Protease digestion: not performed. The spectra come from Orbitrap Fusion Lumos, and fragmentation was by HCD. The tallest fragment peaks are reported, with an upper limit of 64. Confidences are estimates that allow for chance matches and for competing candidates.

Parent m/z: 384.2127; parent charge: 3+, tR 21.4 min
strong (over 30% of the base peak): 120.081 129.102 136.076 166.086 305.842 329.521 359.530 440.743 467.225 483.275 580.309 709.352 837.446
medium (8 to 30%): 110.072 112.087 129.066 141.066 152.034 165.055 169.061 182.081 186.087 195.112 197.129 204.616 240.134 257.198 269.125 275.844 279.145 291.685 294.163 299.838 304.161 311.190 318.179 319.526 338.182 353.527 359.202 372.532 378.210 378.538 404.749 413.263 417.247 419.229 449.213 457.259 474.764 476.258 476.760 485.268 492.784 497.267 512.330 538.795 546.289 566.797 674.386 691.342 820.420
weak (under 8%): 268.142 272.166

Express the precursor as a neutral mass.
In daltons, 1149.616, from (m/z − 1.00728) × 3.

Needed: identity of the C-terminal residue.
Tyrosine, Y.

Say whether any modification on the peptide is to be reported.
None to report.

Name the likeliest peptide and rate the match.
GQKKELERY (prob. 99%)

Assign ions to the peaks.
imm(R-17): 112.09
imm(Y): 136.08
b_2-17: 169.06
y_1: 182.08
b_2: 186.09
KK internal: 257.20
y_2: 338.18
precursor-18(3+): 378.21
precursor-17(3+): 378.54
y_6(2+): 419.23
y_3-18: 449.21
y_3: 467.23
y_7-17(2+): 474.76
b_8-17(2+): 476.76
y_7(2+): 483.28
y_8-17(2+): 538.80
y_4: 580.31
y_5-18: 691.34
y_5: 709.35
y_6-17: 820.42
y_6: 837.45